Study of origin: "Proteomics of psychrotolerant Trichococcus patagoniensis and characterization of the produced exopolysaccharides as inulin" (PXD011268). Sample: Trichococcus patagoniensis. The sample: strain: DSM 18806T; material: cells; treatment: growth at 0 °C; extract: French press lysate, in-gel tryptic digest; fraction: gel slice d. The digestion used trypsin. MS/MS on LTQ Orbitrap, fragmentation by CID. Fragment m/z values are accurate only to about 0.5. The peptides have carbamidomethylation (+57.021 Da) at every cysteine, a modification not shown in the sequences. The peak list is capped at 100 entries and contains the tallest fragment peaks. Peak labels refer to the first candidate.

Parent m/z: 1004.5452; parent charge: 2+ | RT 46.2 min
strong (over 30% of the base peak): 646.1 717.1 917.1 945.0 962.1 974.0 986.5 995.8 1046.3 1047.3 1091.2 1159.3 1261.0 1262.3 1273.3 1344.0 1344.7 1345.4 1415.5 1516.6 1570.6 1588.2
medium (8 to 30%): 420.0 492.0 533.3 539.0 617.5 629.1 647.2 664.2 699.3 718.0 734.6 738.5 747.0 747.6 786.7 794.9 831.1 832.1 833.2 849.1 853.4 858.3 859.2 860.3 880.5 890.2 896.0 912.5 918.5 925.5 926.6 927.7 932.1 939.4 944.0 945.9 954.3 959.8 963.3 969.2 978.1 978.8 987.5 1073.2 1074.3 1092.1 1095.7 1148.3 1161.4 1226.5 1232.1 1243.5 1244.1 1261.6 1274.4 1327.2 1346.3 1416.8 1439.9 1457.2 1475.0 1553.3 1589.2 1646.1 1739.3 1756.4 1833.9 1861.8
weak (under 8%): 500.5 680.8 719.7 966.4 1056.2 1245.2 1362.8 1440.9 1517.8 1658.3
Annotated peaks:
420.0: y4
533.3: y5 +L
646.1: y6 +L
747.0: y7 +T
917.1: y9 +GL
1046.3: y10 +E
1159.3: y11 +I
1273.3: y12 +N
1344.7: y13 +A
1415.5: y14 +A
1516.6: y15 +T
880.5: y17++ +NE
492.0: b4
664.2: b6 +TA
849.1: b8 +AN
962.1: b9 +I
1091.2: b10 +E
1148.3: b11 +G
1861.8: b18
629.1: y6-NH3
717.1: b7-H2O
831.1: b8-H2O
1073.2: b10-H2O
1074.3: b10-NH3
1345.4: b13-NH3
1658.3: b16-NH3
647.2: y6 isotope
1047.3: y10 isotope
1092.1: b10 isotope
1274.4: y12 isotope
1346.3: b13-NH3 isotope
1517.8: y15 isotope
Top hit: TFNETAANIEGLTLLSVSK (prob. 99%)
Monoisotopic mass: 2007.0524 Da
Precursor mass error: +11.7 ppm
Species: Trichococcus patagoniensis
Order taken from the database: T1-F2, N3-E4, S16-S18